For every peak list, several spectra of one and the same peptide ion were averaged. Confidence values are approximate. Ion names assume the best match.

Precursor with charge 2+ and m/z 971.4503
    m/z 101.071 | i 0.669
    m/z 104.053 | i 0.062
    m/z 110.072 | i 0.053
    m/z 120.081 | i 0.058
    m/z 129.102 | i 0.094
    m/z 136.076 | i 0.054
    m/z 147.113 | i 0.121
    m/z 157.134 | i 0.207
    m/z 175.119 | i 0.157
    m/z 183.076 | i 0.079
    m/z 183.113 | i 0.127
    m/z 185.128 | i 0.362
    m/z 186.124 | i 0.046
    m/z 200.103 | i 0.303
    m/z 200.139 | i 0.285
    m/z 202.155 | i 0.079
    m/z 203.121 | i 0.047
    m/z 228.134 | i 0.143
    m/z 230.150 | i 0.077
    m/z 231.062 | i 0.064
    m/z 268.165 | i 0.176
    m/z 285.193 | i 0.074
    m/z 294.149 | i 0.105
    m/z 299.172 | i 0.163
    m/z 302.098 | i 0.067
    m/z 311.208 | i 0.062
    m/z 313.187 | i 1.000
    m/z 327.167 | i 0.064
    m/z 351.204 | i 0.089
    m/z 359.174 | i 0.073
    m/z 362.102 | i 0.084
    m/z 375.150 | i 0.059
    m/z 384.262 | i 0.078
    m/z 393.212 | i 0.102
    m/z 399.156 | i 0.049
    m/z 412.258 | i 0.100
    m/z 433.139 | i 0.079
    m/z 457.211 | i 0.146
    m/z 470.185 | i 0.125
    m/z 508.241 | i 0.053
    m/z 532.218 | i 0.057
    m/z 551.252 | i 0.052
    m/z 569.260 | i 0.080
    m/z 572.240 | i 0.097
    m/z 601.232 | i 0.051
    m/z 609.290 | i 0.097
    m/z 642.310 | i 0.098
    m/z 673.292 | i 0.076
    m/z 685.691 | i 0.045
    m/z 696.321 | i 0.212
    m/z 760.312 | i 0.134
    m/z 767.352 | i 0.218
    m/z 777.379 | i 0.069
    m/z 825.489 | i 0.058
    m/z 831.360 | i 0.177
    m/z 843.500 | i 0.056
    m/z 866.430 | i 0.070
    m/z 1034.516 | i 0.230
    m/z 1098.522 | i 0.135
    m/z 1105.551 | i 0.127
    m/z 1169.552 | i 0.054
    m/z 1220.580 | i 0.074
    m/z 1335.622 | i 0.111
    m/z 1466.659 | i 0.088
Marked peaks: 313.19 b3, 101.07 imm Q, 185.13 b2, 1034.52 y10-CH4SO, 767.35 y7-CH4SO, 696.32 y6-CH4SO, 157.13 a2, 831.36 y7, 268.17 PAV internal, 299.17 AQV internal, 457.21 y3, 1098.52 y10, 760.31 y6, 1105.55 y11-CH4SO, 147.11 y1, 1335.62 y13-CH4SO, 294.15 y2, 393.21 y3-CH4SO, 412.26 b4, 572.24 y4, 609.29 y5-CH4SO, 129.10 y1-H2O, 1466.66 y14-CH4SO, 362.10 MN(deam)D internal, 433.14 MN(deam)DA internal, 384.26 a4, 230.15 y2-CH4SO, 673.29 y5, 285.19 a3, 1220.58 y12-CH4SO, 359.17 QVM internal, 866.43 y8-CH4SO, 302.10 N(deam)DA internal, 104.05 imm M, 375.15 ASTD internal, 136.08 imm Y, 1169.55 y11, 508.24 y4-CH4SO, 399.16 N(deam)DAP internal
Likeliest peptide: IAQVMN(deam)DAPAVASTDYM(ox)K
Posterior probability: 0.99
Chemical formula: C82H132N20O30S2 | Cleavages seen: 12 of 17 | From protein: Pyruvate dehydrogenase E1 component (aceE, P0AFG8) | Order taken from the database: I1-A2, M5-D7, P9-V11

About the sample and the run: This one is from Escherichia coli. Fragmented by HCD.